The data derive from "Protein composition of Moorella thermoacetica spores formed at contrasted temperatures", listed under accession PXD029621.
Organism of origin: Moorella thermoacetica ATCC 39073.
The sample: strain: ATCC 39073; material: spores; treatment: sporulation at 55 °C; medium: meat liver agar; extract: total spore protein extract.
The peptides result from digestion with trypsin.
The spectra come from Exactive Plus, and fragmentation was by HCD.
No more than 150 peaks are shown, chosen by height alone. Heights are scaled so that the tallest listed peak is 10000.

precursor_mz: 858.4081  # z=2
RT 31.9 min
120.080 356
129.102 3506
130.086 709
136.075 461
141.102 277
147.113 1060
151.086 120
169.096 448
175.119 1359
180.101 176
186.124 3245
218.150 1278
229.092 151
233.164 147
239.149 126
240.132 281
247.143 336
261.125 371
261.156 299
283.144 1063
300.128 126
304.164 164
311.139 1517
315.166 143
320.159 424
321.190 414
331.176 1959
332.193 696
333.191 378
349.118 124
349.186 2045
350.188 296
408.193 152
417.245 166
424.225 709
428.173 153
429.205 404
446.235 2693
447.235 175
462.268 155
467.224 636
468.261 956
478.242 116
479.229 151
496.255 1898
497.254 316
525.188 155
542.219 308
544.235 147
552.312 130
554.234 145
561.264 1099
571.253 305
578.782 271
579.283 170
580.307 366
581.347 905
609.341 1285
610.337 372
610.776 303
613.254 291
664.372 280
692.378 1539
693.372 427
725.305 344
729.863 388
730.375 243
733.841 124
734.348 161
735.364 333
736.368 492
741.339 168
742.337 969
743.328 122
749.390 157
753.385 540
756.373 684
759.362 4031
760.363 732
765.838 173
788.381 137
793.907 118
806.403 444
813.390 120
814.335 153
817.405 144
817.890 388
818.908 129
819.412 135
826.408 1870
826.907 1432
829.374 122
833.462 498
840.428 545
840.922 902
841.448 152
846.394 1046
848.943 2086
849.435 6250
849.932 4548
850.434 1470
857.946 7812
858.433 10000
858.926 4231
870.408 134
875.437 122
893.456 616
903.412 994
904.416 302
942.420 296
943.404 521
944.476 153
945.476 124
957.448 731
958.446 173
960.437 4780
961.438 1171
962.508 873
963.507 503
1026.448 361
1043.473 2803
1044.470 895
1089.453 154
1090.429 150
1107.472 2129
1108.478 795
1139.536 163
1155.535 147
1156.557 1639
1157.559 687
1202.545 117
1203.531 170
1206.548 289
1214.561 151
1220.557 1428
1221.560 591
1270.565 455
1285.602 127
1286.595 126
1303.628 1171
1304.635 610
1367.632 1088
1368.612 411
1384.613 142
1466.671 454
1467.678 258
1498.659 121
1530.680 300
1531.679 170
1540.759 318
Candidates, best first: {"GKYFLM(ox)GGSPTDNNAK": "very high"}
Mods: oxidation on M6
Error: +1.9 ppm
Protein: D-xylose-binding periplasmic protein (Moth_2022, Q2RGX1)
Location: 170-185
Observed mass: 1714.802 Da
Peak identities: 960.437 is y10, 759.362 is y7, 129.102 is y1-H2O, 186.124 is b2, 1043.473 is y11-CH4SO, 446.235 is y4, 1107.472 is y11, 349.186 is b3, 331.176 is b3-H2O, 496.255 is b4, 826.408 is precursor-CH4SO++, 1156.557 is y12-CH4SO, 692.378 is b6-CH4SO, 311.139 is int YF, 826.907 is precursor-CH4SO++ iso1, 1220.557 is y12, 609.341 is b5, 218.150 is y2, 1303.628 is y13-CH4SO, 961.438 is y10 iso1, 561.264 is y5, 1367.632 is y13, 283.144 is int YF-CO, 147.113 is y1, 846.394 is y8, 903.412 is y9, 742.337 is y7-NH3, 468.261 is a4, 581.347 is a5, 1044.470 is y11-CH4SO iso1, 1108.478 is y11 iso1, 760.363 is y7 iso1, 957.448 is b9, 130.086 is y1-NH3, 424.225 is int YFL, 332.193 is y3, 1157.559 is y12-CH4SO iso1, 756.373 is b6, 893.456 is b9-CH4SO, 1304.635 is y13-CH4SO iso1, 1221.560 is y12 iso1, 943.404 is y10-NH3, 136.075 is imm(Y), 1270.565 is b12, 169.096 is b2-NH3, 321.190 is a3, 429.205 is y4-NH3, 261.125 is int LM(ox), 120.080 is imm(F), 497.254 is b4 iso1, 542.219 is int PTDNN, 610.776 is y12++, 904.416 is y9 iso1, 1530.680 is y14, 942.420 is y10-H2O, 350.188 is b3 iso1, 613.254 is int PTDNNA, 578.782 is y12-CH4SO++, 447.235 is y4 iso1, 958.446 is b9 iso1, 1203.531 is y12-NH3, 579.283 is y12-CH4SO++ iso1, 1531.679 is y14 iso1, 1089.453 is y11-H2O, 428.173 is int PTDN, 408.193 is int FLM(ox), 229.092 is int NN, 479.229 is b9++, 544.235 is y5-NH3, 554.234 is y11++, 315.166 is y3-NH3, 1384.613 is b13, 870.408 is b8, 300.128 is int NNA, 349.118 is int M(ox)GGS, 829.374 is y8-NH3, 1498.659 is b14, 813.390 is b7, 1202.545 is y12-H2O, 478.242 is b4-H2O